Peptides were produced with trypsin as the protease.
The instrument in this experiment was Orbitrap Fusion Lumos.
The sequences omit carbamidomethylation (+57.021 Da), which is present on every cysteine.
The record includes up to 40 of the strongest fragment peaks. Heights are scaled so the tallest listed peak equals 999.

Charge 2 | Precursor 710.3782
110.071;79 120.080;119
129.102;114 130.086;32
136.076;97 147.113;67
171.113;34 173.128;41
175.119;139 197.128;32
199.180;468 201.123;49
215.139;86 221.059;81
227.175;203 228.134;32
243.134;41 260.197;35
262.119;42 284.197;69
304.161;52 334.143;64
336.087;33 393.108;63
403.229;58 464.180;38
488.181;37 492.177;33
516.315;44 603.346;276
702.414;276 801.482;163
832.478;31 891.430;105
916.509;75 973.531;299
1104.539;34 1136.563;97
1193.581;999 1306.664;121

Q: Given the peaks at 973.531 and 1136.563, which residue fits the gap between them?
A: For a gap of 163.032, the match is methionine (M) with dioxidation, with residue mass 163.030.

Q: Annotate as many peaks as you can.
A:
171.113  internal-LG
173.128  internal-SL-CO
175.119  y1
199.180  a2
201.123  internal-SL
221.059  internal-GM[Dioxidation]
227.175  b2
284.197  b3
304.161  y2
334.143  internal-LGM[Dioxidation]
336.087  internal-M[Dioxidation]GD
393.108  internal-GM[Dioxidation]GD
403.229  y3
516.315  y4
603.346  y5
702.414  y6
801.482  y7
916.509  y8
973.531  y9
1136.563  y10
1193.581  y11
1306.664  y12

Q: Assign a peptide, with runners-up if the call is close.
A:
1. ILGM[Dioxidation]GDVVSLVER 0.90

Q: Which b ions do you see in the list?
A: b2 and b3.